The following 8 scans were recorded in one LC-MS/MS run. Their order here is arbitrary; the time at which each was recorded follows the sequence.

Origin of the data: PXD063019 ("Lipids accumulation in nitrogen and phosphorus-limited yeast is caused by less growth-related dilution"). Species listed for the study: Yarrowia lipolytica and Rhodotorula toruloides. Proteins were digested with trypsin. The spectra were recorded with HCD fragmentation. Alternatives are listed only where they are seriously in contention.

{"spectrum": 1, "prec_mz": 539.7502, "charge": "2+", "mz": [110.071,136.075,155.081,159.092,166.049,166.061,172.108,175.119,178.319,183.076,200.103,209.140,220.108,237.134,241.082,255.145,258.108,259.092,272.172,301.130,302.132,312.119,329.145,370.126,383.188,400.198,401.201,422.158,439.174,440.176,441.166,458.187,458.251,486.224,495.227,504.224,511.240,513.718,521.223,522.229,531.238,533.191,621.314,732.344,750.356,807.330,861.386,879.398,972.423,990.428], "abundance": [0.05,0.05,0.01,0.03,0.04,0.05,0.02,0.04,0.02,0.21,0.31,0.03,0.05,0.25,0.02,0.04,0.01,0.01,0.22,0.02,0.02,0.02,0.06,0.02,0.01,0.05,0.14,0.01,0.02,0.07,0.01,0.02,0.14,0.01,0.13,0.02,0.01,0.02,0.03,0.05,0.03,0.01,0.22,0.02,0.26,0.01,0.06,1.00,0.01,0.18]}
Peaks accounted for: 175.119 [y1 +R], 272.172 [y2 +P], 458.251 [y3 +W], 621.314 [y4 +Y], 750.356 [y5 +E], 879.398 [y6 +E], 200.103 [b2 +AQ], 329.145 [b3 +E], 458.187 [b4 +E], 807.330 [b6 +YW], 255.145 [y2-NH3], 732.344 [y5-H2O], 861.386 [y6-H2O], 990.428 [y7-NH3], 495.227 [y7-H2O++], 183.076 [b2-NH3], 312.119 [b3-NH3], 440.176 [b4-H2O], 441.166 [b4-NH3], 172.108 [a2], 531.238 [p-NH3++], 241.082 [internal-EE-H2O], 258.108 [internal-QE], 259.092 [internal-EE], 422.158 [internal-EEY], 136.075 [Y immonium], 159.092 [W immonium]
First choice: AQEEYWPR
Est. probability: 0.99
tR = 38.1 min

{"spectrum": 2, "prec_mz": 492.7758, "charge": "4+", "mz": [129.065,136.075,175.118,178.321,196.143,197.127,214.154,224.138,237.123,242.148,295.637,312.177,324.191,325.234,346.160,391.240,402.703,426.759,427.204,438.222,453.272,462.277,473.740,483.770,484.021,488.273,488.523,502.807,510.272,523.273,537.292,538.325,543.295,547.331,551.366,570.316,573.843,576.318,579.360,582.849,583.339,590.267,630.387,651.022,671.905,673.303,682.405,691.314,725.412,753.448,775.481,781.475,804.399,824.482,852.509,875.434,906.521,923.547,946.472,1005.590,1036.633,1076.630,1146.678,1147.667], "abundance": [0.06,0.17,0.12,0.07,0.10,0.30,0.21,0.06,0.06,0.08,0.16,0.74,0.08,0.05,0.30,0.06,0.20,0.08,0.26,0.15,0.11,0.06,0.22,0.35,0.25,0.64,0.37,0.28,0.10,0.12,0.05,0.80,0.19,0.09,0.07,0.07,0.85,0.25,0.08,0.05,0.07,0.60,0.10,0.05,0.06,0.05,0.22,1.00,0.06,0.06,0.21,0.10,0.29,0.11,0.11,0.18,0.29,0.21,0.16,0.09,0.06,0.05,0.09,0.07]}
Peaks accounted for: 175.118 [y1 +R], 312.177 [y2 +H], 427.204 [y3 +D], 590.267 [y4 +Y], 295.637 [y4++], 691.314 [y5 +T], 346.160 [y5++], 804.399 [y6 +L], 402.703 [y6++], 875.434 [y7 +A], 438.222 [y7++], 946.472 [y8 +A], 473.740 [y8++], 523.273 [y9++ +V], 510.272 [y13+++], 543.295 [y14+++ +V], 576.318 [y15+++ +V], 242.148 [b2 +QI], 923.547 [b8], 462.277 [b8++], 547.331 [b10++ +VA], 582.849 [b11++ +A], 673.303 [y5-H2O], 224.138 [b2-H2O], 324.191 [b3-NH3], 579.360 [b5-NH3], 775.481 [b7-NH3], 906.521 [b8-NH3], 453.272 [b8-H2O++], 1005.590 [b9-NH3], 502.807 [b9-H2O++], 1076.630 [b10-NH3], 538.325 [b10-H2O++], 1146.678 [b11-H2O], 1147.667 [b11-NH3], 573.843 [b11-H2O++], 630.387 [b12-H2O++], 214.154 [a2], 488.273 [p-H2O++++], 488.523 [p-NH3++++], 197.127 [internal-PV], 136.075 [Y immonium]
First choice: QIVVRPVMVAALTYDHR
Est. probability: 0.99
tR = 64.2 min

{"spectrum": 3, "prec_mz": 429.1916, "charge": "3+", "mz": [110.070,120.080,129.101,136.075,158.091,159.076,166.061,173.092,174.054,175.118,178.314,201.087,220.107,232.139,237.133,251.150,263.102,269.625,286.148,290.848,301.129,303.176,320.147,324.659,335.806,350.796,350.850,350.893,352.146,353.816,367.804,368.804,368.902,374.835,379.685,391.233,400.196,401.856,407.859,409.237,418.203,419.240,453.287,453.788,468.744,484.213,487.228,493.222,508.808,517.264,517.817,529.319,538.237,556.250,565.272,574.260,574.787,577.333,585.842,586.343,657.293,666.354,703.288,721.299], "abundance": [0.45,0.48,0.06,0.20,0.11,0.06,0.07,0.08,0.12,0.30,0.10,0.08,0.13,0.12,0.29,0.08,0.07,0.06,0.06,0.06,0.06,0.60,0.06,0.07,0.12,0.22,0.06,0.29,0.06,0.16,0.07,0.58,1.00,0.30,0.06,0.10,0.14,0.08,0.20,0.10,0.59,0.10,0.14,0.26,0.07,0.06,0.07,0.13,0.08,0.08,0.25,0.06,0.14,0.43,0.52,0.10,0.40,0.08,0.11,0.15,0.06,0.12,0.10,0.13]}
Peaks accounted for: 175.118 [y1 +R], 232.139 [y2 +G], 303.176 [y3 +A], 418.203 [y4 +D], 565.272 [y5 +F], 237.133 [b2 +VH], 400.196 [b3 +Y], 487.228 [b4 +S], 574.260 [b5 +S], 721.299 [b6 +M(ox)], 158.091 [y1-NH3], 286.148 [y3-NH3], 556.250 [b5-H2O], 657.293 [b6-CH4SO], 703.288 [b6-H2O], 352.146 [b6-H2O++], 407.859 [p-CH4SO+++], 263.102 [internal-FD], 301.129 [internal-HY], 110.070 [H immonium], 120.080 [F immonium], 136.075 [Y immonium]
First choice: VHYSSM(ox)FDAGR
Est. probability: 0.99
tR = 33.3 min

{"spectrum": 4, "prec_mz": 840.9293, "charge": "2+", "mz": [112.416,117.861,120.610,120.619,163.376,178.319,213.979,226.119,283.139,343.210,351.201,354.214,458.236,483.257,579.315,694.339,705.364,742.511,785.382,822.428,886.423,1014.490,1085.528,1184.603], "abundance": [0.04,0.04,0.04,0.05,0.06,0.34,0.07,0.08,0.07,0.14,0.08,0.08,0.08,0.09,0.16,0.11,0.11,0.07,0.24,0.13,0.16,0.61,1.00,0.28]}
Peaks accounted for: 343.210 [y3 +APR], 458.236 [y4 +D], 785.382 [y7 +PTE], 886.423 [y8 +T], 1014.490 [y10 +GA], 1085.528 [y11 +A], 1184.603 [y12 +V], 705.364 [y14++ +PQ], 351.201 [b4-H2O], 579.315 [b6-NH3], 226.119 [internal-PQ], 283.139 [internal-GPQ]
First choice: ITGPQVAGATPTEDAPR
Est. probability: 0.99
tR = 40.3 min

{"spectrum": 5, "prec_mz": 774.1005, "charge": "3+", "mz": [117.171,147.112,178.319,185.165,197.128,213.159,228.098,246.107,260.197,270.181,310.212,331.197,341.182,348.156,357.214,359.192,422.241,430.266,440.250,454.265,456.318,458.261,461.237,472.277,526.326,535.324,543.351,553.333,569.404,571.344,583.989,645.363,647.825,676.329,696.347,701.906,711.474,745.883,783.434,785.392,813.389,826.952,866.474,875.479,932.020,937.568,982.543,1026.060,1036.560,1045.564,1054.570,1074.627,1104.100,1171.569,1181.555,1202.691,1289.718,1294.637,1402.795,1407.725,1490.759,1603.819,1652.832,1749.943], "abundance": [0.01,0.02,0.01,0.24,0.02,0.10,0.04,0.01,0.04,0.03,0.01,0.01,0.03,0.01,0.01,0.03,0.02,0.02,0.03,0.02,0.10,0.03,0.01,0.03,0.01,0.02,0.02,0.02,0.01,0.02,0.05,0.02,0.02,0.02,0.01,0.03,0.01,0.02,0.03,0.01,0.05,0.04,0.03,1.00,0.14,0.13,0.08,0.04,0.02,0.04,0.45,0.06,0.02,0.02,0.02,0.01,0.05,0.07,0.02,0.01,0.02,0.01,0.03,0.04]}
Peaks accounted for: 147.112 [y1 +K], 260.197 [y2 +L], 456.318 [y4 +PV], 569.404 [y5 +L], 711.474 [y7 +AA], 937.568 [y9 +PE], 1074.627 [y10 +H], 1202.691 [y11 +Q], 1289.718 [y12 +S], 645.363 [y12++], 1402.795 [y13 +L], 701.906 [y13++], 783.434 [y14++ +Y], 826.952 [y15++ +S], 1749.943 [y16 +P], 875.479 [y16++], 932.020 [y17++ +L], 982.543 [y18++ +T], 1026.060 [y19++ +S], 1054.570 [y20++ +G], 1104.100 [y21++ +V], 213.159 [b2 +LV], 270.181 [b3 +G], 357.214 [b4 +S], 458.261 [b5 +T], 571.344 [b6 +L], 866.474 [y16-H2O++], 1045.564 [y20-H2O++], 440.250 [b5-H2O], 553.333 [b6-H2O], 185.165 [a2], 430.266 [a5], 543.351 [a6], 197.128 [internal-PV], 228.098 [internal-GST-H2O], 246.107 [internal-GST], 310.212 [internal-LPV], 348.156 [internal-PSY], 359.192 [internal-GSTL], 461.237 [internal-LPSY], 676.329 [internal-PSYLSQ]
First choice: LVGSTLPSYLSQHPEAALPVLK
Est. probability: 0.99
tR = 78.0 min

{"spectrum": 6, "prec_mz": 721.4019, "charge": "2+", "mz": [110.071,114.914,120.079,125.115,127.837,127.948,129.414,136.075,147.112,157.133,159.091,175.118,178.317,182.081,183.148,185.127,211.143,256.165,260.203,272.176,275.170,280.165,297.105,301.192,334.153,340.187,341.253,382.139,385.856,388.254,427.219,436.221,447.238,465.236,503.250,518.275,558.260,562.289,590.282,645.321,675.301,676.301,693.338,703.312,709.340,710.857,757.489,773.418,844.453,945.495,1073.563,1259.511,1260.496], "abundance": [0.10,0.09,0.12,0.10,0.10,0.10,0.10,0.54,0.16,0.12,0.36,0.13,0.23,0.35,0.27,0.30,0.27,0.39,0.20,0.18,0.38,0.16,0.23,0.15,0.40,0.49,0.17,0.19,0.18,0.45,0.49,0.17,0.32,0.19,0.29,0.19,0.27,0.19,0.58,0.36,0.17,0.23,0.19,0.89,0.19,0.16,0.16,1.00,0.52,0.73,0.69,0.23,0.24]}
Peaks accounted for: 175.118 [y1 +R], 773.418 [y7], 844.453 [y8 +A], 945.495 [y9 +T], 1073.563 [y10 +Q], 185.127 [b2 +LA], 256.165 [b3 +A], 157.133 [a2], 427.219 [internal-PSLE]
First choice: LAALQTAPSLETAR
Est. probability: 0.99
tR = 52.8 min

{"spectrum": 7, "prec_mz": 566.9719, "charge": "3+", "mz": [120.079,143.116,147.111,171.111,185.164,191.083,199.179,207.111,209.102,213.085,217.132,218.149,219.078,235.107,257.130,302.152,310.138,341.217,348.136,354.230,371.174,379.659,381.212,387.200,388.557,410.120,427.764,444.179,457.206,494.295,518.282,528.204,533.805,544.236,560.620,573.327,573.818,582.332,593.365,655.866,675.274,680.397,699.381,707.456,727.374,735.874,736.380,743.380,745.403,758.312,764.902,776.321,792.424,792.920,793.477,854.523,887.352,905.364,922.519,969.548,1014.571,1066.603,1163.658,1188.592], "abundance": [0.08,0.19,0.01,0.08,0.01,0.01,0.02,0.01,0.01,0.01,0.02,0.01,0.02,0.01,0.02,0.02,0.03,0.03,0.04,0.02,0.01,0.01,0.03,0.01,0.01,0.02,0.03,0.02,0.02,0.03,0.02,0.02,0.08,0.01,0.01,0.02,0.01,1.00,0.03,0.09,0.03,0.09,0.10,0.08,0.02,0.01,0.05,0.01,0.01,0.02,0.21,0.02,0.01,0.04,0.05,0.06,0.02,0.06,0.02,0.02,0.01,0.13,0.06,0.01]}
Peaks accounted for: 147.111 [y1 +K], 341.217 [y3 +PP], 707.456 [y6 +PLR], 354.230 [y6++], 854.523 [y7 +F], 427.764 [y7++], 969.548 [y8 +D], 1066.603 [y9 +P], 533.805 [y9++], 1163.658 [y10 +P], 582.332 [y10++], 655.866 [y11++ +F], 699.381 [y12++ +S], 764.902 [y13++ +M], 171.111 [b2 +AV], 302.152 [b3 +M], 573.327 [y10-H2O++], 573.818 [y10-NH3++], 371.174 [b4-H2O], 143.116 [a2], 191.083 [internal-MS-CO], 207.111 [internal-SF-CO], 213.085 [internal-PD], 219.078 [internal-MS], 235.107 [internal-SF], 310.138 [internal-PPD], 457.206 [internal-FPPD], 120.079 [F immonium]
First choice: AVMSFPPDFPLRPPK
Est. probability: 0.99
tR = 77.2 min

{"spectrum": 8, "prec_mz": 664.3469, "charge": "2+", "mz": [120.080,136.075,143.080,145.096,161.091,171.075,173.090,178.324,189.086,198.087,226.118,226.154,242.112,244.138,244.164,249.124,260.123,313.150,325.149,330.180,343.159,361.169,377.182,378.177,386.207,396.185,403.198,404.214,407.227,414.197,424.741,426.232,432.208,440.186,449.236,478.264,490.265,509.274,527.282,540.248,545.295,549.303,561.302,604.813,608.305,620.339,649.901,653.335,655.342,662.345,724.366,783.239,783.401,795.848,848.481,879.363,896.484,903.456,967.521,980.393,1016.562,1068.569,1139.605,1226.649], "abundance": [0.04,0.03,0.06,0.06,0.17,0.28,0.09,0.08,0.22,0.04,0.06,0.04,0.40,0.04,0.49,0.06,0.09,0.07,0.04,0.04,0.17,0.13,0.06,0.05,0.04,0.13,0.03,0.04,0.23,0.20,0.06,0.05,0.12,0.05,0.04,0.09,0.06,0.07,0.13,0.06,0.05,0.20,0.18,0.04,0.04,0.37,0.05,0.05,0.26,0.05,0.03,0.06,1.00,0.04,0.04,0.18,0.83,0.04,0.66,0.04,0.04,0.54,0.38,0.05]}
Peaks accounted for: 244.164 [y2 +PK], 407.227 [y3 +Y], 478.264 [y4 +A], 549.303 [y5 +A], 620.339 [y6 +A], 783.401 [y7 +Y], 896.484 [y8 +L], 967.521 [y9 +A], 1068.569 [y10 +T], 1139.605 [y11 +A], 189.086 [b2 +TS], 260.123 [b3 +A], 361.169 [b4 +T], 432.208 [b5 +A], 545.295 [b6 +L], 226.154 [y2-H2O], 561.302 [y11-H2O++], 604.813 [y12-H2O++], 171.075 [b2-H2O], 242.112 [b3-H2O], 343.159 [b4-H2O], 414.197 [b5-H2O], 527.282 [b6-H2O], 903.456 [b10-H2O], 161.091 [a2], 404.214 [a5], 655.342 [p-H2O++], 143.080 [internal-AA], 145.096 [internal-AT-CO], 173.090 [internal-AT], 377.182 [internal-YAAA], 403.198 [internal-AAYP], 449.236 [internal-TALY], 136.075 [Y immonium]
First choice: TSATALYAAAYPK
Est. probability: 0.99
tR = 48.8 min